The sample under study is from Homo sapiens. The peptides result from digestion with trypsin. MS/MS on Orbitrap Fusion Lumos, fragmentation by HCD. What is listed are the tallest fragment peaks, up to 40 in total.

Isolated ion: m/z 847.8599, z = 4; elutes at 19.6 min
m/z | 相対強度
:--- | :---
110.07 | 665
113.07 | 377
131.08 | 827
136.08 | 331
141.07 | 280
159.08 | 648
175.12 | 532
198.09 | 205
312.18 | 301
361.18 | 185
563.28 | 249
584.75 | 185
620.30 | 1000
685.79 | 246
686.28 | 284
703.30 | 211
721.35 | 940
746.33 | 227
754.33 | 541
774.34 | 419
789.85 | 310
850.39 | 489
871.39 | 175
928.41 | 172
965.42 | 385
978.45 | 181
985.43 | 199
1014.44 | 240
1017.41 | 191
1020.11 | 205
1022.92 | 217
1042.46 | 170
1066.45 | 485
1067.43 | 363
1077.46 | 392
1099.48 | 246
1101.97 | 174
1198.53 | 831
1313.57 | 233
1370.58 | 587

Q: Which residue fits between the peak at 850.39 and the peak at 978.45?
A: The peaks are 128.06 apart, matching glutamine (Q) with residue mass 128.06.

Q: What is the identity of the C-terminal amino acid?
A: The residue is arginine (R).

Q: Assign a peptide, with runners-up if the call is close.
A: GTGDSERAPGGGGSASDSTYAHGN(deam)GYQETGGGHHR
Posterior probability: 0.98

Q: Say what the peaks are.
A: 110.07 (immonium H); 131.08 (a2); 136.08 (immonium Y); 141.07 (b2-H2O); 159.08 (b2); 175.12 (y1); 198.09 (b3-H2O); 312.18 (y2); 361.18 (y7^2); 563.28 (y5); 584.75 (b14-H2O^2); 620.30 (y6); 685.79 (y13^2); 703.30 (b7); 721.35 (y7); 754.33 (y14^2); 774.34 (b8); 789.85 (y15^2); 850.39 (y8); 871.39 (b9); 928.41 (b10); 965.42 (y18^2); 978.45 (y9); 985.43 (b11); 1020.11 (y31^3); 1022.92 (y19^2); 1042.46 (b12); 1066.45 (y20^2); 1077.46 (y33^3); 1099.48 (b13); 1101.97 (y21^2); 1198.53 (y11); 1313.57 (y12); 1370.58 (y13)

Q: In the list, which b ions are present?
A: b2, b7, b8, b9, b10, b11, b12 and b13.

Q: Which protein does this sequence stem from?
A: E3 ubiquitin-protein ligase ZNRF1 (ZNRF1, Q8ND25), residues 78 to 112.

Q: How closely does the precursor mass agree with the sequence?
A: Calculation gives m/z 847.8603, hence an error of -0.5 ppm.